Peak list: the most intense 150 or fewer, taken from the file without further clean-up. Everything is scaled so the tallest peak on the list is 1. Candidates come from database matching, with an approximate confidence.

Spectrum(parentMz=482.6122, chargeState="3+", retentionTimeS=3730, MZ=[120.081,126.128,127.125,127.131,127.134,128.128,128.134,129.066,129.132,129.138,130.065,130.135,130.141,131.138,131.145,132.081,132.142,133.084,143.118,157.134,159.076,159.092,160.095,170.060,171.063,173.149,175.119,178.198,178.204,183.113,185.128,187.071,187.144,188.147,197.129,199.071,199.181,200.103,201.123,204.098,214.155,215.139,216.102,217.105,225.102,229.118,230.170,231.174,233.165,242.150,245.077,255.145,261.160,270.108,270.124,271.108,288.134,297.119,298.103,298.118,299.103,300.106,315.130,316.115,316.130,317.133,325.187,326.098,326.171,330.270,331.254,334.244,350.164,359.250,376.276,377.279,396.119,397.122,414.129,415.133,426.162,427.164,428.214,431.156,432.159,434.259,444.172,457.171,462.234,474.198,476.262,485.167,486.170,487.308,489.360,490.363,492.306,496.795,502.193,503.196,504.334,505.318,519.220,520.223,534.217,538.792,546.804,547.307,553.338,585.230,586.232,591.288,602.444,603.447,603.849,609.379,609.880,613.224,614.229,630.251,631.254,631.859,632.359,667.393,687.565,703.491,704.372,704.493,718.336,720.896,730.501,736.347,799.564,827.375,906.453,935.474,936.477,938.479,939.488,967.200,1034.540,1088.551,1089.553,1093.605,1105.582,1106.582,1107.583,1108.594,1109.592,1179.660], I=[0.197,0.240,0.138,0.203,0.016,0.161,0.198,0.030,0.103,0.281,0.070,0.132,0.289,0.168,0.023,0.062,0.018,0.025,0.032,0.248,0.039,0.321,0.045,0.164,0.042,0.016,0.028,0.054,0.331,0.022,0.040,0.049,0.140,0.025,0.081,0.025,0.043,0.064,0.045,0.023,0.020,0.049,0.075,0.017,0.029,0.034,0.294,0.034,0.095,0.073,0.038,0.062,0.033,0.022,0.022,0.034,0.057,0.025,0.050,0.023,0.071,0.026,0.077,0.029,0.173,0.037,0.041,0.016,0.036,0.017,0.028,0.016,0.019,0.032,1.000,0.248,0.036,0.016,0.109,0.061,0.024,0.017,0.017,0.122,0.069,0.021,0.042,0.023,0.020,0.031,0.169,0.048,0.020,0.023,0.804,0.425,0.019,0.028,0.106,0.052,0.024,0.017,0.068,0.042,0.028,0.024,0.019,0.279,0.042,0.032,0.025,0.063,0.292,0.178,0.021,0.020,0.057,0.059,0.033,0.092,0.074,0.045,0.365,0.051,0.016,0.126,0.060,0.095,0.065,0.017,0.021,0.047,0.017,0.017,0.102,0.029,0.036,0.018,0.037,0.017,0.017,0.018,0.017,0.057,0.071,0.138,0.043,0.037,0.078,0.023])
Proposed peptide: WEDAQITLLK[+229.1629], 0.99
Formula: C64[13C]4H109N14[15N]O19
Precursor mass error: +1.3 ppm
Explained intensity: 55%
Bonds covered: 8 of 9
Protein match: Sorting nexin-2 (Snx2, Q9CWK8)
Protein positions: 417-426
Taxon: Mus musculus
Order not fixed by the main ion series: W1-E2
Fragment assignments:
y1: 376.28
y2: 489.36
y3: 602.44
y4: 703.49
b2: 316.13
b3: 431.16
b4: 502.19
b5: 630.25
y1-NH3: 359.25
b2-H2O: 298.12
b5-NH3: 613.22
a2: 288.13
a4: 474.20
int EDA-H2O: 298.10
int DAQ: 315.13
int EDA: 316.12
int DAQI: 428.21
int EDAQ: 444.17
immonium W: 159.09
cleaved tag: 230.17
reporter: 126.13
reporter: 127.13
reporter: 127.13
reporter: 127.13
reporter: 128.13
reporter: 128.13
reporter: 129.13
reporter: 129.14
reporter: 130.14
reporter: 130.14
reporter: 131.14
reporter: 131.15
reporter M+1: 132.14
immonium W M+1: 160.10
cleaved tag M+1: 231.17
b2 M+1: 317.13
y1 M+1: 377.28
b3 M+1: 432.16
y2 M+1: 490.36
b4 M+1: 503.20
y3 M+1: 603.45
b5-NH3 M+1: 614.23
b5 M+1: 631.25
y4 M+1: 704.49

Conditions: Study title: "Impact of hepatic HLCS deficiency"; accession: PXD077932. The biological material was derived from Mus musculus. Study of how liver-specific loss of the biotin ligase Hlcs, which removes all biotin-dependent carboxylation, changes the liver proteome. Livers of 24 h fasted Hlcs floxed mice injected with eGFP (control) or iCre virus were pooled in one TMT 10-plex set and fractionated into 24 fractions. Conditions of this sample: run type: fraction series; material: liver; genotype: Hlcs floxed; time: 24 h fasted; tmt mix: eGFP-injected control and iCre-injected Hlcs liver knockout; fraction: 13. The proteins were cleaved with trypsin. The mass spectrometer used was Orbitrap Fusion Lumos, with HCD as the fragmentation method.